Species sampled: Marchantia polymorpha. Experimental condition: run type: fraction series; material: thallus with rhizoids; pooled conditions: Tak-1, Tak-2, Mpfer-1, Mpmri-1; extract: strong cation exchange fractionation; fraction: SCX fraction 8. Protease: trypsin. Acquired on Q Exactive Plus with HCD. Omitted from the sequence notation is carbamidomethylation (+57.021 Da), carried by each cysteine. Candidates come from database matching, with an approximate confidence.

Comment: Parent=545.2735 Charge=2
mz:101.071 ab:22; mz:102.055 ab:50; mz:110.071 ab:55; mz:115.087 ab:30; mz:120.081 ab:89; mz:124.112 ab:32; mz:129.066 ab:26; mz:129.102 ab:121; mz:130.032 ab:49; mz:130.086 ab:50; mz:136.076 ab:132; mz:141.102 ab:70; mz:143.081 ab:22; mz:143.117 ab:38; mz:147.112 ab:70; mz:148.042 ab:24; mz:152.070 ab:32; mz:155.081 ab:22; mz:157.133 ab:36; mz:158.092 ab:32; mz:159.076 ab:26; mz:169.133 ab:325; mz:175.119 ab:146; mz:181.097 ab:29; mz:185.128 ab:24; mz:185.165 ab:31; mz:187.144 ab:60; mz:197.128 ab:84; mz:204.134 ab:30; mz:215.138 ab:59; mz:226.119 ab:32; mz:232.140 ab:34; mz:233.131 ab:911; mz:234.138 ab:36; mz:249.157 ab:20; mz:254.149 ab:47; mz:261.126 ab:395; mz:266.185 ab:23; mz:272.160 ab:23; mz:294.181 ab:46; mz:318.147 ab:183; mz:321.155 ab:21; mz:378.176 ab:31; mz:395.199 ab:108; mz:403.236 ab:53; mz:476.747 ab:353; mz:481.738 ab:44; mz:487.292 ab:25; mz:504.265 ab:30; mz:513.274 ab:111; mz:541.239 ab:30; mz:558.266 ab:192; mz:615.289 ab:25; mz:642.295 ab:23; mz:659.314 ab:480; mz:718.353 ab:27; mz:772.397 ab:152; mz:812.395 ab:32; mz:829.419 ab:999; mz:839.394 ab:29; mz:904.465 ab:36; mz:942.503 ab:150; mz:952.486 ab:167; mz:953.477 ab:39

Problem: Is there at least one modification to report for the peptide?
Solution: Yes. Modification list: oxidation on M1.

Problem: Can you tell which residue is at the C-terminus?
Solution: Arginine (R).

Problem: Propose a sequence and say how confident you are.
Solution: M[Oxidation]LGITYGYR
Estimated confidence: 0.99
Alternative assignments: none in contention

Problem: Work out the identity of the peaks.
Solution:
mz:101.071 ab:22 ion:n/a; mz:102.055 ab:50 ion:n/a; mz:110.071 ab:55 ion:n/a; mz:115.087 ab:30 ion:n/a; mz:120.081 ab:89 ion:n/a; mz:124.112 ab:32 ion:n/a; mz:129.066 ab:26 ion:n/a; mz:129.102 ab:121 ion:n/a; mz:130.032 ab:49 ion:n/a; mz:130.086 ab:50 ion:n/a; mz:136.076 ab:132 ion:Y immonium; mz:141.102 ab:70 ion:n/a; mz:143.081 ab:22 ion:n/a; mz:143.117 ab:38 ion:n/a; mz:147.112 ab:70 ion:n/a; mz:148.042 ab:24 ion:n/a; mz:152.070 ab:32 ion:n/a; mz:155.081 ab:22 ion:n/a; mz:157.133 ab:36 ion:n/a; mz:158.092 ab:32 ion:y1-NH3; mz:159.076 ab:26 ion:n/a; mz:169.133 ab:325 ion:n/a; mz:175.119 ab:146 ion:y1; mz:181.097 ab:29 ion:n/a; mz:185.128 ab:24 ion:n/a; mz:185.165 ab:31 ion:n/a; mz:187.144 ab:60 ion:IT-CO internal; mz:197.128 ab:84 ion:b2-CH4SO; mz:204.134 ab:30 ion:n/a; mz:215.138 ab:59 ion:IT internal; mz:226.119 ab:32 ion:n/a; mz:232.140 ab:34 ion:n/a; mz:233.131 ab:911 ion:a2; mz:234.138 ab:36 ion:n/a; mz:249.157 ab:20 ion:n/a; mz:254.149 ab:47 ion:b3-CH4SO; mz:261.126 ab:395 ion:b2; mz:266.185 ab:23 ion:n/a; mz:272.160 ab:23 ion:GIT internal; mz:294.181 ab:46 ion:n/a; mz:318.147 ab:183 ion:b3; mz:321.155 ab:21 ion:y2-NH3; mz:378.176 ab:31 ion:y3-NH3; mz:395.199 ab:108 ion:y3; mz:403.236 ab:53 ion:n/a; mz:476.747 ab:353 ion:n/a; mz:481.738 ab:44 ion:n/a; mz:487.292 ab:25 ion:n/a; mz:504.265 ab:30 ion:n/a; mz:513.274 ab:111 ion:precursor-CH4SO++; mz:541.239 ab:30 ion:y4-NH3; mz:558.266 ab:192 ion:y4; mz:615.289 ab:25 ion:n/a; mz:642.295 ab:23 ion:n/a; mz:659.314 ab:480 ion:y5; mz:718.353 ab:27 ion:n/a; mz:772.397 ab:152 ion:y6; mz:812.395 ab:32 ion:y7-NH3; mz:829.419 ab:999 ion:y7; mz:839.394 ab:29 ion:n/a; mz:904.465 ab:36 ion:n/a; mz:942.503 ab:150 ion:y8; mz:952.486 ab:167 ion:n/a; mz:953.477 ab:39 ion:n/a

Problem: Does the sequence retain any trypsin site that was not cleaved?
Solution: It has none.

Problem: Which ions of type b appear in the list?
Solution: b2 and b3.

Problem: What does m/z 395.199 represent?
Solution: The peak at m/z 395.199 belongs to y3, i.e. the last 3 residues (GYR), charge 1+.